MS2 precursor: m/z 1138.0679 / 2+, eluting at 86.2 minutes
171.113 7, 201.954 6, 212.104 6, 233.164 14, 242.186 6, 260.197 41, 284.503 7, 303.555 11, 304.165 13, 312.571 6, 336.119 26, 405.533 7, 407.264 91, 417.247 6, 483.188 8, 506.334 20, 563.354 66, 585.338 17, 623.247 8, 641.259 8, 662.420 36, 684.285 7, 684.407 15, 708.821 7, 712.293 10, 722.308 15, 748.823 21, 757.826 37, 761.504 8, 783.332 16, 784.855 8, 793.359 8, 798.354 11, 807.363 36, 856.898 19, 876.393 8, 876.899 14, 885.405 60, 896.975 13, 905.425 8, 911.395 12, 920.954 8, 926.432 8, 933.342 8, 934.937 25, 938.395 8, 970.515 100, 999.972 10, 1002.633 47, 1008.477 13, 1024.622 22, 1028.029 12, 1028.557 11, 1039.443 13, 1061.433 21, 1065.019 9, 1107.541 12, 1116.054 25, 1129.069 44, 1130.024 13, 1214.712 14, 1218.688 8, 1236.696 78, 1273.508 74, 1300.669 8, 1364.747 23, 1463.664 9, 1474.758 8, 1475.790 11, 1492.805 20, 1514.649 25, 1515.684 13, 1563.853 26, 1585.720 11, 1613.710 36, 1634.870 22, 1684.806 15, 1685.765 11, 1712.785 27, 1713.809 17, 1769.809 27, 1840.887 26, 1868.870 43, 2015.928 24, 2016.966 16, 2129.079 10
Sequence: YGDFGTAAQQPDGLAVVGVFLK, carrying a sodium ion in place of a proton (+21.982 Da) at an undetermined site (confidence 90%)
Source protein: Carbonic anhydrase 2 (CA2, P00921) | Organism: Bos taurus
Labelled peaks: 970.515 y19^2, 407.264 y3, 1236.696 y12, 1273.508 b12, 563.354 y5, 1002.633 y10, 1129.069 precursor-18^2, 1868.870 b19, 260.197 y2, 662.420 y6, 1613.710 b16, 1712.785 b17, 1769.809 b18, 1840.887 a19, 336.119 b3, 1563.853 y15, 1514.649 b15, 2015.928 b20, 1364.747 y13, 1634.870 y16, 506.334 y4, 1492.805 y14, 783.332 b8, 1039.443 b10, 304.165 internal GVF, 896.975 y18^2, 911.395 b9, 1028.029 y20^2, 1475.790 y14-17, 1585.720 a16, 712.293 b7, 483.188 b4, 1218.688 y12-18, 623.247 b6-18, 761.504 y7, 641.259 b6, 171.113 internal GL, 242.186 y2-18, 417.247 internal GVFL

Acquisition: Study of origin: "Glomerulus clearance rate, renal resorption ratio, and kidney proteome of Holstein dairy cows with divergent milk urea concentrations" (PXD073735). Source organism: Bos taurus. Sample details: strain: German Holstein; material: kidney cortex and medulla; medium: total mixed ration, 15% crude protein. The digesting enzyme was trypsin. The spectra were recorded on Q Exactive HF.